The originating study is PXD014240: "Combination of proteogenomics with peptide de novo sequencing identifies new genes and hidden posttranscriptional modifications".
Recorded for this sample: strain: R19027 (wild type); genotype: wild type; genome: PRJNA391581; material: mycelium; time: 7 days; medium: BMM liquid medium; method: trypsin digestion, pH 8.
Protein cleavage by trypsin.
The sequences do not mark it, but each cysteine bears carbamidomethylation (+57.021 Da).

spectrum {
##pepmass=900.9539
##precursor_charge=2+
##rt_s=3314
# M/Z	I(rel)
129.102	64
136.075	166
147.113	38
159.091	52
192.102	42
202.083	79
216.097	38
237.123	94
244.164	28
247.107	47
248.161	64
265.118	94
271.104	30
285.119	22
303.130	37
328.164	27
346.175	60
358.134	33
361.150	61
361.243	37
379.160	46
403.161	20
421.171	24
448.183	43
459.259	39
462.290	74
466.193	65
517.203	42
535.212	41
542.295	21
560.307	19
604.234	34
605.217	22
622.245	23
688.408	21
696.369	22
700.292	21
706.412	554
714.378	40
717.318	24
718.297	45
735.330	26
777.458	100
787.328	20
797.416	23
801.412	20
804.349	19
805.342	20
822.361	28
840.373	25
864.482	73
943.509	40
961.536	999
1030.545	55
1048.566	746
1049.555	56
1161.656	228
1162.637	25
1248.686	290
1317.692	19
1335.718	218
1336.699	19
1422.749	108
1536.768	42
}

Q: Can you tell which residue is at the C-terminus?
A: Lysine (K).

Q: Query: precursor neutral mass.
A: Evaluating 2 × (m/z − 1.00728) gives 1799.893 Da.

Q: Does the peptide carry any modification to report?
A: Negative.

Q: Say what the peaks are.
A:
129.102: y_1-H2O
136.075: imm(Y)
147.113: y_1
202.083: internal NS
216.097: internal TN
237.123: a_2
247.107: b_2-H2O
248.161: y_2
265.118: b_2
285.119: internal TNS-H2O
303.130: internal TNS
328.164: internal PFT-H2O
346.175: internal PFT
361.150: b_3-H2O
361.243: y_3
379.160: b_3
448.183: b_4-H2O
459.259: internal PFTL
462.290: y_4
466.193: b_4
535.212: b_5-H2O
560.307: internal PFTLT
622.245: b_6-H2O
688.408: y_6-H2O
706.412: y_6
735.330: b_7-H2O
777.458: y_7
822.361: b_8-H2O
840.373: b_8
864.482: y_8
961.536: y_9
1030.545: y_10-H2O
1048.566: y_10
1161.656: y_11
1248.686: y_12
1317.692: y_13-H2O
1335.718: y_13
1422.749: y_14

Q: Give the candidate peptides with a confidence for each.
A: YTNSSSLSPSAPFTLTK
Est. probability: 99%

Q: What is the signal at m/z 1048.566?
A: m/z 1048.566 is identified as y_10, representing the last 10 residues (SPSAPFTLTK), charge 1+.

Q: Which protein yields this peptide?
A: EKC/KEOPS complex subunit GON7 (SMACR_02301, A0A8S8ZZX4), residues 78 to 94.

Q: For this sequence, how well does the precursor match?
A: A theoretical m/z of 900.9543 puts the error at -0.5 ppm.